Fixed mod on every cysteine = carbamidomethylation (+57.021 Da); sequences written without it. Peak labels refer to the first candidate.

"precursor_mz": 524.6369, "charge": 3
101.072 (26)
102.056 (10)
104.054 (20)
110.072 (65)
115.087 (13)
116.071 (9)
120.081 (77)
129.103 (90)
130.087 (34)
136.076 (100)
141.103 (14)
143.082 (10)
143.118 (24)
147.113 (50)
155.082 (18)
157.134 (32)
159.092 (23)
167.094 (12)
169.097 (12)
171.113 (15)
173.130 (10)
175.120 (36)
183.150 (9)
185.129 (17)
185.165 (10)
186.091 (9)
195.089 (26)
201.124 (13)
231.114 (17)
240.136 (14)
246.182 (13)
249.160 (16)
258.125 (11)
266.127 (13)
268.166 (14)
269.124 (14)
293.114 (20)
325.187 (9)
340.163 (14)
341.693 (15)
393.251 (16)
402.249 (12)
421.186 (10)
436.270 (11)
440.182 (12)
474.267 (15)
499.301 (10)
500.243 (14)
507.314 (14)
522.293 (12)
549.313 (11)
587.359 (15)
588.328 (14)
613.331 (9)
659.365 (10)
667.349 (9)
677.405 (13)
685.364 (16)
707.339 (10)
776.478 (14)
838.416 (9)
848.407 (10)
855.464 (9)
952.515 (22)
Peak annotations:
- Y immonium, 136.076
- y1-H2O, 129.103
- F immonium, 120.081
- H immonium, 110.072
- y1, 147.113
- y1-NH3, 130.087
- a2, 157.134
- y8, 952.515
- b2, 185.129
- y5, 685.364
- y3, 393.251
- internal LPG, 268.166
- internal AGH, 266.127
- y2, 246.182
- internal YEF, 440.182
- y4, 522.293
- internal GHKL, 436.270
- internal PGLYEF, 707.339
- E immonium, 102.056
- y5-H2O, 667.349
- y7, 855.464
Candidates:
1) LAGHKLPGLYEFVK | secure
Calculated mass: 1570.8871 Da
Precursor error: +1.1 ppm
Explained intensity: 50%
Protein match: Large ribosomal subunit protein uL16m (mrpl16, F5HIJ5)
Residues: 188-201
Organism: Neurospora crassa

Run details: Species of origin: Neurospora crassa. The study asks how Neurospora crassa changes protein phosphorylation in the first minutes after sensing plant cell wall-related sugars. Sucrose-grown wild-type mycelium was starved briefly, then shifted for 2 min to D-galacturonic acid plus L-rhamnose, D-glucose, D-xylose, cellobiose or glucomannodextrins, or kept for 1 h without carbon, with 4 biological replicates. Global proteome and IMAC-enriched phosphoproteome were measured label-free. Protease used: trypsin. Tandem mass spectra were obtained on Q Exactive.